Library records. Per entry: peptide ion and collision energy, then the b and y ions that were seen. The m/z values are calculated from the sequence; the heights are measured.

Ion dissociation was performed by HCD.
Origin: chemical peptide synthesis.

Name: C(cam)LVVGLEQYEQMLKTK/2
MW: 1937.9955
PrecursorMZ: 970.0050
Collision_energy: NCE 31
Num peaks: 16
147.113 6 y1
274.122 91 b2
373.190 100 b3
472.259 5 b4
734.379 10 y12^2
748.439 6 y6
783.913 25 y13^2
833.448 27 y14^2
877.481 8 y7
1040.544 8 y8
1168.603 18 y9
1297.646 31 y10
1410.730 10 y11
1467.751 73 y12
1566.820 36 y13
1665.888 17 y14

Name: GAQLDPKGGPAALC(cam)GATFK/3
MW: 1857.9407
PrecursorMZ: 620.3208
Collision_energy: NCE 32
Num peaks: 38
129.066 19 b2
147.113 10 y1
257.124 26 b3
294.181 11 y2
342.163 5 y6^2
370.208 4 b4
395.229 9 y3
398.705 4 y7^2
434.223 1 y8^2
461.243 1 b10^2
466.266 3 y4
485.235 5 b5
496.762 2 b11^2
518.268 5 y10^2
523.287 22 y5
532.280 3 b12^2
582.288 1 b6
639.337 13 y13^2
683.318 55 y6
687.864 100 y14^2
745.377 6 y15^2
767.405 2 b8
796.402 27 y7
801.919 9 y16^2
824.426 11 b9
856.925 1 b18^2
865.948 2 y17^2
867.439 19 y8
921.479 1 b10
938.476 6 y9
992.516 3 b11
1035.529 10 y10
1063.553 10 b12
1092.551 7 y11
1149.572 25 y12
1176.637 1 b13
1277.667 3 y13
1374.720 2 y14

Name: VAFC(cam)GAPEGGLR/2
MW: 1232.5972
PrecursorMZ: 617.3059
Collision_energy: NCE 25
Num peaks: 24
171.113 17 b2
175.119 2 y1
288.203 1 y2
314.674 2 y6^2
318.181 13 b3
345.224 1 y3
350.193 1 y7^2
402.246 7 y4
458.719 22 y9^2
478.212 7 b4
531.289 2 y5
532.253 68 y10^2
535.233 3 b5
567.772 7 y11^2
606.270 13 b6
628.341 100 y6
699.378 14 y7
756.400 81 y8
832.366 1 b8
889.387 1 b9
916.431 47 y9
1059.493 1 b11
1063.499 17 y10
1134.536 3 y11

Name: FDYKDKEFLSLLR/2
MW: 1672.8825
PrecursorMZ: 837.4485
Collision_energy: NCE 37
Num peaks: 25
175.119 38 y1
263.103 36 b2
288.203 8 y2
401.287 8 y3
426.166 4 b3
488.319 23 y4
503.308 2 y8^2
537.251 1 b8^2
560.822 2 y9^2
601.403 23 y5
624.869 19 y10^2
669.288 11 b5
706.401 18 y11^2
748.472 61 y6
763.914 4 y12^2
797.383 1 b6
877.514 63 y7
926.425 2 b7
1005.609 71 y8
1073.494 1 b8
1120.636 100 y9
1186.578 1 b9
1248.731 21 y10
1411.794 4 y11
1526.821 1 y12

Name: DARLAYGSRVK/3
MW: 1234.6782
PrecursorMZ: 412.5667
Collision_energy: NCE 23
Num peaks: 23
147.113 7 y1
187.071 3 b2
245.161 4 y4^2
264.150 11 b5^2
273.672 20 y5^2
343.172 7 b3
345.682 6 b6^2
355.203 38 y6^2
390.722 3 y7^2
402.282 2 y3
447.264 3 y8^2
456.257 16 b4
489.314 18 y4
495.759 11 b9^2
525.314 9 y9^2
527.294 100 b5
545.294 21 b10^2
546.336 97 y5
560.833 4 y10^2
690.357 10 b6
709.399 27 y6
747.378 2 b7
780.436 2 y7

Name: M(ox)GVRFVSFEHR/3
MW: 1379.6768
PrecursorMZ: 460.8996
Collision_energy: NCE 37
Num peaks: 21
156.593 7 y2^2
175.119 100 y1
205.064 3 b2
230.620 6 b4^2
294.648 6 y4^2
304.155 3 b5^2
312.178 82 y2
338.164 5 y5^2
441.220 42 y3
535.260 2 b9^2
539.283 11 y8^2
588.289 37 y4
588.817 8 y9^2
607.302 10 b5
617.328 22 y10^2
675.321 60 y5
706.370 2 b6
774.389 9 y6
793.403 4 b7
921.458 6 y7
1069.514 2 b9

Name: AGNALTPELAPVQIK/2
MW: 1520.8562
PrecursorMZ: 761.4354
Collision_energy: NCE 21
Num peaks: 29
147.113 2 y1
243.109 4 b3
260.197 2 y2
314.146 14 b4
388.255 2 y3
427.230 20 b5
487.324 1 y4
497.800 2 y9^2
528.278 38 b6
548.324 3 y10^2
584.377 13 y5
604.866 1 y11^2
625.330 1 b7
640.385 1 y12^2
655.414 7 y6
697.406 1 y13^2
725.917 1 y14^2
754.373 1 b8
768.498 2 y7
867.457 3 b9
897.540 1 y8
938.494 7 b10
994.593 100 y9
1095.641 39 y10
1134.615 1 b12
1208.725 9 y11
1262.674 1 b13
1279.762 1 y12
1375.758 1 b14

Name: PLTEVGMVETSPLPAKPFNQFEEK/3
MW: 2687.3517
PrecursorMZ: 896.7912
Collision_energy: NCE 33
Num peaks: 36
147.113 14 y1
203.103 6 y3^2
211.144 73 b2
276.155 13 y2
312.192 39 b3
405.198 8 y3
441.234 59 b4
540.303 22 b5
552.266 13 y4
583.796 9 y9^2
597.324 14 b6
667.841 26 y11^2
680.325 7 y5
724.383 6 y12^2
728.365 24 b7
772.909 13 y13^2
794.368 10 y6
816.425 9 y14^2
827.433 15 b8
866.949 7 y15^2
931.470 14 y16^2
941.436 7 y7
956.476 7 b9
981.004 11 y17^2
1038.489 100 y8
1046.525 8 y18^2
1075.035 24 y19^2
1124.570 11 y20^2
1166.584 12 y9
1237.621 7 y10
1239.615 17 y22^2
1334.674 62 y11
1447.758 5 y12
1544.811 24 y13
1631.843 6 y14
1732.891 4 y15

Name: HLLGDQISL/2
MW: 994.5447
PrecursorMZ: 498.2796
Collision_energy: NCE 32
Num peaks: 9
110.071 19 imm. H
132.102 43 y1
219.134 76 y2
251.150 34 b2
364.234 8 b3
421.256 7 b4
536.283 32 b5
664.341 100 b6
777.425 21 b7

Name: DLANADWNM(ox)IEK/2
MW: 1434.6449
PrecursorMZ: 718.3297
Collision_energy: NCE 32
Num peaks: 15
147.113 43 y1
229.118 100 b2
276.155 16 y2
300.155 26 b3
389.239 13 y3
414.198 9 b4
485.235 14 b5
536.275 8 y4
650.318 22 y5
836.397 32 y6
951.424 48 y7
1022.461 27 y8
1047.420 5 b9
1136.504 25 y9
1207.541 19 y10

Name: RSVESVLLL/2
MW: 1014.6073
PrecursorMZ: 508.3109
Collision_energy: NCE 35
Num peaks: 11
132.102 10 y1
245.186 17 y2
280.145 1 b5^2
329.680 1 b6^2
343.209 1 b3
386.222 1 b7^2
472.251 3 b4
559.283 15 b5
658.352 70 b6
771.436 100 b7
884.520 16 b8

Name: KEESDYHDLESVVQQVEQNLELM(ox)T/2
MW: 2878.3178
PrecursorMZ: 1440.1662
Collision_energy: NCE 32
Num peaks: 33
258.145 5 b2
267.101 88 y2
380.185 100 y3
387.187 11 b3
474.219 15 b4
509.228 26 y4
589.246 86 b5
622.312 35 y5
736.355 22 y6
752.310 30 b6
766.349 8 b13^2
830.378 18 b14^2
864.413 31 y7
889.369 62 b7
894.408 18 b15^2
943.942 20 b16^2
993.456 21 y8
1004.396 63 b8
1008.463 22 b17^2
1072.493 26 b18^2
1092.524 18 y9
1117.480 46 b9
1129.514 46 b19^2
1186.056 57 b20^2
1220.583 8 y10
1246.522 66 b10
1250.577 60 b21^2
1307.119 39 b22^2
1333.554 17 b11
1348.641 14 y11
1380.637 12 b23^2
1432.623 41 b12
1531.691 19 b13